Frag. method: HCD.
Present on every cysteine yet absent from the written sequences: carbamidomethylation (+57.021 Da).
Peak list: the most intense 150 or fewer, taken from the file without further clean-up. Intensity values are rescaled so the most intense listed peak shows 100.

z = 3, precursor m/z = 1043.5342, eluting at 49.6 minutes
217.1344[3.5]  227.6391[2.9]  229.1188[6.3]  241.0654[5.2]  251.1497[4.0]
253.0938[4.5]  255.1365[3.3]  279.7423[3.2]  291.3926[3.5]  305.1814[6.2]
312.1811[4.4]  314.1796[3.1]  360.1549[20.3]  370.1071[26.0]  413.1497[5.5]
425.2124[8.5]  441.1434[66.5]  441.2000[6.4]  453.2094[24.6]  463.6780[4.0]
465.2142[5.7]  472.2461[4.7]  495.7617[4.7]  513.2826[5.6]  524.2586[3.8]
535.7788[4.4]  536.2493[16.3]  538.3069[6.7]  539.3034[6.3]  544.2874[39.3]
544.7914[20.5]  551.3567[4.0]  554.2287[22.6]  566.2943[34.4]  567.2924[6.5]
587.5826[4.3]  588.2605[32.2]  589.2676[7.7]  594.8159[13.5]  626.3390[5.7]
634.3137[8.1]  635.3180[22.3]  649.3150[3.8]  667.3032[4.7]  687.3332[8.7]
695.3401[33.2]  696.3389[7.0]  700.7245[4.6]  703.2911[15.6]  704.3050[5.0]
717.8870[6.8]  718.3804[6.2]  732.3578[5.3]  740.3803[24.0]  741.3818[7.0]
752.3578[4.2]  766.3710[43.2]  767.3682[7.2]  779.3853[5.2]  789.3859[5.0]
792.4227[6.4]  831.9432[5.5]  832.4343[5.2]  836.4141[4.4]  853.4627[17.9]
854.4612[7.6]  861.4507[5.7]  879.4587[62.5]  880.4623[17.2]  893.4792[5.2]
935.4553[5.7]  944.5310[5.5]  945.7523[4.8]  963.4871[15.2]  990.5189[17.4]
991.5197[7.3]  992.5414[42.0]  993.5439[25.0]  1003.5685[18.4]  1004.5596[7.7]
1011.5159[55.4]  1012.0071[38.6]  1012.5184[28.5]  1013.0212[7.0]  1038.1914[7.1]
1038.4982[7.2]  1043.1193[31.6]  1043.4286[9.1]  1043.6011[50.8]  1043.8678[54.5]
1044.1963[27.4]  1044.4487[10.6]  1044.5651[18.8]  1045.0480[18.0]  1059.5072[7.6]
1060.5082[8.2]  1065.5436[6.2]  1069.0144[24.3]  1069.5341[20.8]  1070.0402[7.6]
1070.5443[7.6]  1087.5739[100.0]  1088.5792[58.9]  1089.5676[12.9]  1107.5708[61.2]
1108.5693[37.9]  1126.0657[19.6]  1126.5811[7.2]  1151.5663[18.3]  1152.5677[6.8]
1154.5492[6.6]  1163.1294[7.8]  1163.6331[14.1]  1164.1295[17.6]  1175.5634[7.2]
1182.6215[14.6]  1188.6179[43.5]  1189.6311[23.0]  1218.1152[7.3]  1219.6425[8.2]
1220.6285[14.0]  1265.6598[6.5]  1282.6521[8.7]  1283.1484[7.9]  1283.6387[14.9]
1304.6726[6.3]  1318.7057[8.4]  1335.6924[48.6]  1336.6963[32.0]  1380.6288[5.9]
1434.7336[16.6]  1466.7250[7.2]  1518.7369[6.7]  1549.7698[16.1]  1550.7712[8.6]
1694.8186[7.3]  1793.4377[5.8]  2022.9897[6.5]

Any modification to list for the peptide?
No modifications to list.

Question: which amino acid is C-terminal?
Arginine, R.

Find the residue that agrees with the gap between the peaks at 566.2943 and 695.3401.
Taking the difference yields 129.0458, in agreement with glutamate (E), residue mass 129.0426.

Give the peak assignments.
1087.57: y9
879.46: b8
1107.57: b10
1088.58: y9 13C
1011.52: y17^2
1335.69: y11
1188.62: y10
766.37: b7
992.54: b9
544.29: y9^2
1108.57: b10 13C
566.29: b5
695.34: b6
1336.70: y11 13C
993.54: b9 13C
453.21: b4
1069.01: y18^2
740.38: y6
1189.63: y10 13C
544.79: y9^2 13C
360.15: internal-DPF
853.46: y7
990.52: y8
880.46: b8 13C
1434.73: y12
1549.77: y13
594.82: y10^2
1089.57: b10-18
687.33: internal-PFDLDV
1550.77: y13 13C
425.21: a4
1060.51: y18-17^2
854.46: y7 13C
1694.82: b15
991.52: y8 13C
1466.73: b13
767.37: b7 13C
696.34: b6 13C
741.38: y6 13C
717.89: y12^2
567.29: b5 13C
539.30: y4
229.12: internal-ID
626.34: y5
861.45: b8-18
831.94: y14^2
495.76: y8^2
253.09: internal-DH
535.78: y9-17^2
312.18: y2
251.15: internal-HL

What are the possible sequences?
{"VTDHLEALIDPFDLDVFTPHLNSNLHR": "high"}